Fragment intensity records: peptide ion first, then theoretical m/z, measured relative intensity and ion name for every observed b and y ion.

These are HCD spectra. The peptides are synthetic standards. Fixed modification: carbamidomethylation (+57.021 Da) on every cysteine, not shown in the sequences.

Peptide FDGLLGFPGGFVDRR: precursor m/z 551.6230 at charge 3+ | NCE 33
1. 610.830|1000 y11++
2. 554.288|949 y10++
3. 695.883|862 y13++
4. 452.243|448 y8++
5. 753.397|374 y14++
6. 320.124|338 b3
7. 331.220|247 y2
8. 263.103|243 b2
9. 175.119|128 y1
10. 667.372|112 y12++
11. 525.778|111 y9++
12. 433.208|58 b4
13. 903.480|53 y8
14. 166.114|26 y2++
15. 273.161|25 y4++
16. 375.206|22 y6++
17. 546.292|18 b5
18. 749.405|12 y6
19. 446.247|11 y3

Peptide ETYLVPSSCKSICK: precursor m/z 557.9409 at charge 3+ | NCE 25
1. 533.755|1000 y9++
2. 583.282|346 b10++
3. 583.289|346 y10++
4. 721.363|108 y12++
5. 639.831|94 y11++
6. 1066.502|50 y9
7. 231.098|28 b2
8. 485.228|20 y8++
9. 969.449|16 y8
10. 307.143|12 y2
11. 882.417|11 y7
12. 507.260|11 y4
13. 147.113|10 y1
14. 394.161|10 b3
15. 771.886|9 y13++
16. 441.712|8 y7++
17. 795.385|5 y6
18. 635.354|3 y5
19. 1165.556|3 b10
20. 1165.570|3 y10
21. 606.313|2 b5

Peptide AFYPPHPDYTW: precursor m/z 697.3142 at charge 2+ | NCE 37
1. 219.113|1000 b2
2. 1012.452|924 y8
3. 205.097|833 y1
4. 681.288|544 y5
5. 306.145|382 y2
6. 818.347|276 y6
7. 915.400|234 y7
8. 713.341|84 b6
9. 1175.516|74 y9
10. 382.176|70 b3
11. 925.420|62 b8
12. 469.208|45 y3

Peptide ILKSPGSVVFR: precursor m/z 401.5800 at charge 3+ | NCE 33
1. 421.256|1000 y3
2. 761.430|728 y7
3. 175.119|619 y1
4. 848.462|590 y8
5. 322.187|503 y2
6. 664.378|259 y6
7. 520.324|216 y4
8. 381.219|188 y7++
9. 607.356|186 y5
10. 442.302|100 b4
11. 227.175|56 b2
12. 683.409|53 b7
13. 488.782|46 y9++
14. 596.377|28 b6
15. 424.735|27 y8++
16. 304.182|25 y5++
17. 355.270|17 b3
18. 782.477|15 b8
19. 211.132|11 y3++

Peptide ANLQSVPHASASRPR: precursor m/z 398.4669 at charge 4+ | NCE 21
1. 489.765|1000 y9++
2. 582.815|770 y11++
3. 326.846|534 y9+++
4. 186.087|315 b2
5. 388.879|306 y11+++
6. 469.260|271 y13+++
7. 646.845|189 y12++
8. 431.565|187 y12+++
9. 299.171|155 b3
10. 539.299|100 y10++
11. 441.239|62 y8++
12. 372.709|53 y7++
13. 359.869|49 y10+++
14. 507.274|41 y14+++
15. 472.916|24 b14+++
16. 708.871|18 b14++
17. 337.191|9 y6++

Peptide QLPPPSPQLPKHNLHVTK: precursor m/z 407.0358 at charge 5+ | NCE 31
1. 339.203|1000 b3
2. 436.255|635 b4
3. 147.113|448 y1
4. 537.314|431 y9++
5. 248.160|397 y2
6. 471.277|314 y12+++
7. 242.150|238 b2
8. 424.741|231 y7++
9. 593.856|210 y10++
10. 1073.621|204 y9
11. 848.474|195 y7
12. 711.415|169 y6
13. 347.229|163 y3
14. 706.412|150 y12++
15. 484.288|144 y4
16. 533.308|129 b5
17. 358.545|99 y9+++
18. 597.372|85 y5
19. 488.788|74 y8++
20. 749.928|50 y13++
21. 620.340|45 b6
22. 657.886|44 y11++
23. 500.288|31 y13+++
24. 976.569|30 y8

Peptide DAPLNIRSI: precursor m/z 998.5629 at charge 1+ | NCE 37
1. 883.536|1000 y8
2. 284.124|172 b3
3. 488.319|89 y4
4. 375.235|85 y3
5. 511.251|85 b5
6. 812.499|80 y7
7. 780.436|71 b7
8. 624.335|58 b6
9. 397.208|52 b4
10. 602.362|44 y5
11. 187.071|31 b2

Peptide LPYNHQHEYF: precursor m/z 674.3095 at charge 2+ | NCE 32
1. 510.238|1000 b8++
2. 166.086|643 y1
3. 617.767|582 y9++
4. 329.150|538 y2
5. 595.251|503 y4
6. 1137.475|378 y8
7. 753.368|375 b6
8. 445.717|373 b7++
9. 591.770|356 b9++
10. 211.144|320 b2
11. 890.427|287 b7
12. 1019.469|236 b8
13. 974.411|226 y7

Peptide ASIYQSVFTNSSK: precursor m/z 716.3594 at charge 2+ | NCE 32
1. 869.436|1000 y8
2. 683.336|690 y6
3. 1160.558|595 y10
4. 997.495|379 y9
5. 997.499|379 b9
6. 536.267|308 y5
7. 782.404|283 y7
8. 435.220|256 y4
9. 435.222|256 y8++
10. 435.224|256 b4
11. 272.160|200 b3
12. 321.177|106 y3
13. 234.145|73 y2
14. 159.076|52 b2
15. 147.113|50 y1
16. 563.282|41 b5
17. 580.783|39 y10++
18. 499.251|33 y9++